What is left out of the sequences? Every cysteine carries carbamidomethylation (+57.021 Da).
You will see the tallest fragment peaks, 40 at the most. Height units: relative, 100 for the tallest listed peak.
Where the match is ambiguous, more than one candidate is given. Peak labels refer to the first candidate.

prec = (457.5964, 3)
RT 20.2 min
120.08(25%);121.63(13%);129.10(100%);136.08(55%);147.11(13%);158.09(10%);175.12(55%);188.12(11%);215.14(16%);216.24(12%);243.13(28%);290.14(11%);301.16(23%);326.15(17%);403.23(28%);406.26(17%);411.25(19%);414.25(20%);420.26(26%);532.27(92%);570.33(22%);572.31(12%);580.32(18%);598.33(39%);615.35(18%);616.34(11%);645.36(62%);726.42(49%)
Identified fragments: 532.27 [y4], 645.36 [y5], 175.12 [y1], 726.42 [b7], 598.33 [b6], 403.23 [y3], 243.13 [internal IE], 420.26 [b8^2], 301.16 [b3], 570.33 [a6], 414.25 [b4], 411.25 [b8-H2O^2], 580.32 [b6-H2O], 215.14 [internal IE-CO], 290.14 [y2], 158.09 [y1-NH3]
Interpretation: SGRLPSKIEIDR (99%)
Modified residues: none; Calculated mass: 1369.7678 Da; Bonds covered: 8 of 11; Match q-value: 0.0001; Protein's organism: Aspergillus brasiliensis; Observed mass: 1369.767 Da

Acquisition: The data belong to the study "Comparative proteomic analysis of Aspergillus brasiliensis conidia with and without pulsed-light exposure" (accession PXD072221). Sample species: Aspergillus brasiliensis CBS 101740. The sample: strain: CBS 101740; material: conidia; treatment: untreated control; dose: 0 J/cm2. Digestion of the proteins employed trypsin. These spectra were measured on Q Exactive HF.